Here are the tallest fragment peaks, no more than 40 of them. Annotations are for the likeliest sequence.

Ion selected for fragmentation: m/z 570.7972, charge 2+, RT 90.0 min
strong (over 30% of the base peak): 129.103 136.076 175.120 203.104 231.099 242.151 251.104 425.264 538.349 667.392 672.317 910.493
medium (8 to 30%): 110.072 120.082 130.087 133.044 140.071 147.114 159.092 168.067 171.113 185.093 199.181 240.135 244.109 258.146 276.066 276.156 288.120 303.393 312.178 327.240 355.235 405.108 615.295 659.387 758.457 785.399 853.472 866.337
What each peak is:
* 110.072 = Imm-H
* 159.092 = Imm-W
* 175.120 = y1
* 203.104 = a2
* 231.099 = b2
* 244.109 = internal-GW
* 288.120 = b3
* 312.178 = y2
* 425.264 = y3
* 538.349 = y4
* 667.392 = y5
* 853.472 = y6
* 910.493 = y7
ID: TEGWEILHR, confident, 99%
Modifications: none | Calculated monoisotopic mass: 1139.5724 Da | Error: +6.6 ppm | Matched intensity: 47% | Bonds covered: 7 of 8 | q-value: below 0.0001 | From protein: LD27406p (Dmel\CG8531, Q7K0W1) | Location: 89-97 | Taxon: Drosophila melanogaster | Measured neutral mass: 1139.580 Da | Residues whose order the peaks leave open: T1-E2

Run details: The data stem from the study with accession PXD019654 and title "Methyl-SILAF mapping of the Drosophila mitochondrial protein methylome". Taxonomy: Drosophila melanogaster. The protein sample was treated with trypsin for digestion. For these spectra the fragmentation method was HCD.